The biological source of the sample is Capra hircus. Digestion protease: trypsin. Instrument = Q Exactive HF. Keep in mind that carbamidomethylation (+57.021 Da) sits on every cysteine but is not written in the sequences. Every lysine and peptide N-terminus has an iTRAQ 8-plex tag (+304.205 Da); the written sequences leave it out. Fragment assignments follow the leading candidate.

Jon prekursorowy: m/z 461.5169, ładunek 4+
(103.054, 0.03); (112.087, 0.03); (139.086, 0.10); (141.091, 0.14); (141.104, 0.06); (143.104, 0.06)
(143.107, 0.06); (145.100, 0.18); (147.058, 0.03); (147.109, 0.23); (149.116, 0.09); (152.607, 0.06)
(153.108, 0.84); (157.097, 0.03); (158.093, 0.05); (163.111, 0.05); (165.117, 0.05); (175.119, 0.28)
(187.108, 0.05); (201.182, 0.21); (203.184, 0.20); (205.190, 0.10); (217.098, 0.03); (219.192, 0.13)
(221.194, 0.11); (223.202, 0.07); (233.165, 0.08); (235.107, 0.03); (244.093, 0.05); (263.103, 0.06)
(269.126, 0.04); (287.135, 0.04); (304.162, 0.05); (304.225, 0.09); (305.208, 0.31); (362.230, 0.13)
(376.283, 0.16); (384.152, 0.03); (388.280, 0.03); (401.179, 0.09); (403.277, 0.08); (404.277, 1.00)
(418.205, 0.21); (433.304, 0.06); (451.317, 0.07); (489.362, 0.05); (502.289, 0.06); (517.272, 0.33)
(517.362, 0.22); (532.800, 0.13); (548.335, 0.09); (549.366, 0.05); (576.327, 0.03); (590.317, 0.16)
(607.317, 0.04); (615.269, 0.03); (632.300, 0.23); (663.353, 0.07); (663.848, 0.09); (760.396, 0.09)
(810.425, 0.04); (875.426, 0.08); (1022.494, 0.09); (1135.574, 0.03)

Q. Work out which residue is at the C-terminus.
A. Arginine [R].

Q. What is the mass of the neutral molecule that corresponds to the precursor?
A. The neutral mass is 1842.038 Da, from (m/z − 1.00728) × 4.

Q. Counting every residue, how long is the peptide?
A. Length: 10 residues.

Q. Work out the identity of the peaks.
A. b1 at 404.28, y4 at 517.27, y1 at 175.12, y5 at 632.30, b2 at 517.36, y3 at 418.21, a1 at 376.28, y7^2 at 590.32, y6^2 at 532.80, y8^2 at 663.85, y3-NH3 at 401.18, internal DK at 548.34, internal FD at 263.10, y2 at 304.16, y1-NH3 at 158.09, internal NE at 244.09, internal FDKD at 810.43, y2-NH3 at 287.14, internal FD-CO at 235.11, immonium R-NH3 at 112.09, y5-NH3 at 615.27

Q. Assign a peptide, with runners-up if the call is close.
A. VLFDKDVNER (99%)

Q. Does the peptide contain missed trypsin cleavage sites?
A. Missed after K5; count 1.

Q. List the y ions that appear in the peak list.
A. y1, y2, y3, y4, y5, y6, y7 and y8.

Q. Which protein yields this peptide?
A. Signal transducer and activator of transcription (STAT1, A0A452E189), residues 447 to 456; the same sequence is also encoded elsewhere (other genes: 8).